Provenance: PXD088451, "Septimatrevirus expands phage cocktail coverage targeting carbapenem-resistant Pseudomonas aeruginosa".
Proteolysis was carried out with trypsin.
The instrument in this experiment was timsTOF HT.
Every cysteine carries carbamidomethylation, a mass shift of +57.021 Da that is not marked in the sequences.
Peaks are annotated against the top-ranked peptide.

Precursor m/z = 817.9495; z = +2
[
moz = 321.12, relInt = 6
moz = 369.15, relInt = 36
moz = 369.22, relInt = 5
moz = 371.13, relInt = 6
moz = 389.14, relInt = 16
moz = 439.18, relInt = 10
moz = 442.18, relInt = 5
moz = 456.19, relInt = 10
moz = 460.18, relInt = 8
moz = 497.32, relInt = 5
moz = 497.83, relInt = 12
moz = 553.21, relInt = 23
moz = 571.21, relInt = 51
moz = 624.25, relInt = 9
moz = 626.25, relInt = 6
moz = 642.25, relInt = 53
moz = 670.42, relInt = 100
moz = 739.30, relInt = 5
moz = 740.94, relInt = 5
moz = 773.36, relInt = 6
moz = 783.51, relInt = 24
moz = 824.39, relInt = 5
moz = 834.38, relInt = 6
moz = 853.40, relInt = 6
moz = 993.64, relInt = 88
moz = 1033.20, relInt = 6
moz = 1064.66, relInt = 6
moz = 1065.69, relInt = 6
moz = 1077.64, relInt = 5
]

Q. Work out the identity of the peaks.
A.
670.42,y6+
783.51,y7+ +L
993.64,y9+ +PL
497.32,y9++
369.15,b3+ +(-17.03)-QAW
456.19,b4+ +S
571.21,b5+ +D
642.25,b6+ +A
739.30,b7+ +P
553.21,b5-H2O+
624.25,b6-H2O+
834.38,b8-H2O+
371.13,internal WSD-H2O
389.14,internal WSD
460.18,internal AWSD

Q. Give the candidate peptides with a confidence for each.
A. (-17.03)-QAWSDAPLLPIATLR
Posterior probability: 99%

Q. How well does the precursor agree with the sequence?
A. The computed m/z is 817.9487; the error is therefore +1.0 ppm.

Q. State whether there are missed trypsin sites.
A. Zero.